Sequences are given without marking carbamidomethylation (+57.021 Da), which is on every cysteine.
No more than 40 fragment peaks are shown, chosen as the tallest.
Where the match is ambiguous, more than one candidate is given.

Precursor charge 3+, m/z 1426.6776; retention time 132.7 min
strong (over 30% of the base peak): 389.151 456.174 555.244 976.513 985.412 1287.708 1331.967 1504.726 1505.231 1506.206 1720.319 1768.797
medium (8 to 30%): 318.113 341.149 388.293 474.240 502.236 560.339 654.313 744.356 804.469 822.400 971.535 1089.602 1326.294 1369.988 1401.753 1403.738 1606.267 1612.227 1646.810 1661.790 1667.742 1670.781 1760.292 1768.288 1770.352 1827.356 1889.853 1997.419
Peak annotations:
  341.149 PNE internal
  388.293 y3
  456.174 PNED internal
  555.244 PNEDV internal
  560.339 y5
  654.313 PNEDVV internal
  804.469 y7
  822.400 b8-H2O
  976.513 y9
  1089.602 y10
  1287.708 y12
  1401.753 y13
  1504.726 y27^2+
  1505.231 y27^2+ M+1
  1661.790 y30-NH3^2+
ID: ATLPNEDVVESDPSTTKAYLENEEEDNPTIGDMIGDKLK
Confidence: possible, 60%
Alternatives: -
Precursor neutral mass: 4277.011 Da

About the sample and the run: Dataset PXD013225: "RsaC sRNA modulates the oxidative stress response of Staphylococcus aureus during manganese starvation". organism=Staphylococcus aureus. Recorded for this sample: material: cytoplasmic proteins; method: label-free nanoLC-MS/MS. Proteolysis was carried out with trypsin.